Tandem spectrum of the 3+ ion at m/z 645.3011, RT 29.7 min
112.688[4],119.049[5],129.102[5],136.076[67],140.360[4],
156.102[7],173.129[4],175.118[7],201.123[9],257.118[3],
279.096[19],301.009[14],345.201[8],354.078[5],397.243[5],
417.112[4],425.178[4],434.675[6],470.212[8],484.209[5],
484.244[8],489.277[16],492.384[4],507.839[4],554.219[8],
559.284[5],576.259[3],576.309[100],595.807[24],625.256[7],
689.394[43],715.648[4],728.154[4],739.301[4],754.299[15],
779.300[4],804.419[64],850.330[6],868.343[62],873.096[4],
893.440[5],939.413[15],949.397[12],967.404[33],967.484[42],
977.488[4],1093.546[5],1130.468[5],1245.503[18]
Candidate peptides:
#1 GEHTEAEGGVYDISNK(+72.02)R (90%)
PTMs: lactylation on K16 | Elemental formula: C80H124N24O32 | Error: +0.1 ppm | Bonds covered: 11 of 16 | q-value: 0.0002
Annotated peaks: 136.076 is immonium Y, 173.129 is internal-IS-CO, 175.118 is y1, 201.123 is internal-IS, 279.096 is internal-YD, 345.201 is y5²⁺, 425.178 is b4, 434.675 is b9²⁺, 484.209 is b10²⁺, 484.244 is y7²⁺, 489.277 is y3, 554.219 is b5, 559.284 is y4-NH3, 576.309 is y4, 625.256 is b6, 689.394 is y5, 754.299 is b7, 804.419 is y6, 850.330 is b9-H2O, 868.343 is b9, 939.413 is a10, 949.397 is b10-H2O, 967.404 is b10, 967.484 is y7, 1130.468 is b11, 1245.503 is b12

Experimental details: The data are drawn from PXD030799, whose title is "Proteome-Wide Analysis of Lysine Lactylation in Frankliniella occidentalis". The sample derives from Frankliniella sp. BIOUG14947-G11. Sample details: material: whole insect; extract: anti-lactyllysine immunoaffinity enrichment. Protease used: trypsin. Spectra were acquired by HCD fragmentation; the instrument was Q Exactive HF.